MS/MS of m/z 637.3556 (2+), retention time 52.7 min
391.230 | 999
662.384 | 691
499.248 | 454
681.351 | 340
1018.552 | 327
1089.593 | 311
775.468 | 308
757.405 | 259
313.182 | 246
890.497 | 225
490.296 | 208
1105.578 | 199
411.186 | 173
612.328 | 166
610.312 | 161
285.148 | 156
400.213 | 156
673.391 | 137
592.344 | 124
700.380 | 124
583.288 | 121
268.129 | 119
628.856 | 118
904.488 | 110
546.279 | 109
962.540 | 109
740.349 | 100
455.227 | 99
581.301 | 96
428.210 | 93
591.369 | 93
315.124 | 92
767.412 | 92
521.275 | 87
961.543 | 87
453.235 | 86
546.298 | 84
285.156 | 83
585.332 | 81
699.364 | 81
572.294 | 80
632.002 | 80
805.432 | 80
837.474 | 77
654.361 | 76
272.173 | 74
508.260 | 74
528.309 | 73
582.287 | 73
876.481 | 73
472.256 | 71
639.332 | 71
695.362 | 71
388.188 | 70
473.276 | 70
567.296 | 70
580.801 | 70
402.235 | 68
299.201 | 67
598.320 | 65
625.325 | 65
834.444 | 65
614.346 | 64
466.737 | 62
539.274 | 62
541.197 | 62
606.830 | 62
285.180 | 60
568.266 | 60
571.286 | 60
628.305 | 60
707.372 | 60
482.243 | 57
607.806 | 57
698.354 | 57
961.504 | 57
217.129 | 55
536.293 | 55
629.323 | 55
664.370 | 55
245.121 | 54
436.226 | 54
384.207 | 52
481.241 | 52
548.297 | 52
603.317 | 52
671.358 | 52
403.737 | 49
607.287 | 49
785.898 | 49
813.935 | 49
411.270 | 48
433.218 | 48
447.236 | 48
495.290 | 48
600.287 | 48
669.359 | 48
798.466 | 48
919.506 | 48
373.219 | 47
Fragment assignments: 391.230 = y3, 490.296 = y4, 662.384 = y6, 775.468 = y7, 890.497 = y8, 961.543 = y9, 1018.552 = y10, 1089.593 = y11, 313.182 = b4, 499.248 = b6, 612.328 = b7, 373.219 = y3-H2O, 473.276 = y4-NH3, 472.256 = y9-H2O^2+, 536.293 = y11-H2O^2+, 481.241 = b6-H2O, 962.540 = b11-H2O, 628.856 = prec-NH3^2+
Candidates, best first:
1. ALAGADIATVPFK, probability 99%
Modified residues: none
Elemental formula: C59H96N14O17
Monoisotopic mass: 1272.7078 Da
Mass error: -8.7 ppm
Explained intensity: 40%
Backbone bonds with an ion: 8 of 12
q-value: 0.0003
Observed mass: 1272.697 Da
Peptide ends: one end was not made by the enzyme

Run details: Protein digestion was performed with trypsin.